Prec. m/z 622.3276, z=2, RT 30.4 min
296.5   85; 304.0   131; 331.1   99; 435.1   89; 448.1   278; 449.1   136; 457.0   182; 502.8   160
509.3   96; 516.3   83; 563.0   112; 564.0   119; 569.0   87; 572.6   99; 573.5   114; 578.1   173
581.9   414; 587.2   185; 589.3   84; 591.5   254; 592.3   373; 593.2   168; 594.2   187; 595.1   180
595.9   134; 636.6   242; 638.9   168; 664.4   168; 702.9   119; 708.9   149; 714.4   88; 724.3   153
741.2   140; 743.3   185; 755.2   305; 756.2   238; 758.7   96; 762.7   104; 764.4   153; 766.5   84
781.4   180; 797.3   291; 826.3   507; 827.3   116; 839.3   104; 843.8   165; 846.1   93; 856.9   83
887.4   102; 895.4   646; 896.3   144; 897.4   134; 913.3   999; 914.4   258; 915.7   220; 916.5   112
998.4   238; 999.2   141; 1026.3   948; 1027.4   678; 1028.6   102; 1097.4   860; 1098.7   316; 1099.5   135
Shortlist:
1. (cam)-RNTYYASIAK	45%
Neutral mass: 1242.641 Da
Peak assignments: {"y3": 331.1, "b4": 592.3, "b5": 755.2, "b6": 826.3, "b7": 913.3, "b8": 1026.3, "b9": 1097.4, "y7-H2O": 797.3, "b7-H2O": 895.4, "b4 M+1": 593.2, "b6 M+1": 827.3, "b7 M+1": 914.4, "b8 M+1": 1027.4}

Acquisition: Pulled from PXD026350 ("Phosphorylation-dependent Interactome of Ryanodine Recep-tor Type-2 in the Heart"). This sample is of Mus musculus origin. The study maps proteins that bind the cardiac ryanodine receptor RyR2 in mouse ventricles and asks how phosphorylation at serine 2814 changes these interactions. Wild-type ventricular lysates were pulled down with anti-RyR2 antibody, IgG isotype control or beads only. Parallel anti-RyR2 pull-downs were done from wild-type, S2814A (non-phosphorylatable) and S2814D (phosphomimetic) knock-in mice. Digestion was done with trypsin. MS2 spectra: CID, acquired on LTQ Orbitrap Discovery. MS2 resolution: low (0.5 m/z tolerance).